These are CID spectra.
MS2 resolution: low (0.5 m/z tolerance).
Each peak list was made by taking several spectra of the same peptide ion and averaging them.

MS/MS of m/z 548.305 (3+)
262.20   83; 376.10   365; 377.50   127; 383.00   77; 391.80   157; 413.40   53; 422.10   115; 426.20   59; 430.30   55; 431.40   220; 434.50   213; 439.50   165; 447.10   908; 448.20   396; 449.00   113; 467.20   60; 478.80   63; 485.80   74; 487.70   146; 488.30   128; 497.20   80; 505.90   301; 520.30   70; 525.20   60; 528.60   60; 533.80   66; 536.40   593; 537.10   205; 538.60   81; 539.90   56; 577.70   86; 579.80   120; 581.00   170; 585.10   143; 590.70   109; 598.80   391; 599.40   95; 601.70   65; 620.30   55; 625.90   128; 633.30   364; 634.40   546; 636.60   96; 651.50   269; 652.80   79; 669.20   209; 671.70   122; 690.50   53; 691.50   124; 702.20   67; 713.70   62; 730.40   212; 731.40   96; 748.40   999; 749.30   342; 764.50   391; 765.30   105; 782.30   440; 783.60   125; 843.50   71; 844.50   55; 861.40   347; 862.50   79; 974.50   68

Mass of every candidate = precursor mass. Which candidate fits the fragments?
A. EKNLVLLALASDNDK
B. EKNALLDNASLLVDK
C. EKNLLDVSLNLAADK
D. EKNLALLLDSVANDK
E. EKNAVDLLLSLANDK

(D)
The b and y ion matches total 8 for A, 10 for B, 8 for C, 19 for D and 8 for E.

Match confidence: 99%
Marked peaks: {"y(2)": 262.20, "y(3)": 376.10, "b(7)²⁺": 391.80, "y(8)²⁺": 431.40, "y(4)": 447.10, "b(4)-H2O": 467.20, "y(9)-H2O²⁺": 478.80, "y(9)²⁺": 487.70, "b(9)²⁺": 505.90, "y(11)²⁺": 579.80, "b(11)²⁺": 598.80, "y(6)": 633.30, "b(12)²⁺": 634.40, "y(12)²⁺": 636.60, "b(6)": 669.20, "b(13)²⁺": 691.50, "y(7)": 748.40, "y(7) 13C": 749.30, "b(7)": 782.30, "y(8)": 861.40, "y(8) 13C": 862.50, "y(9)": 974.50}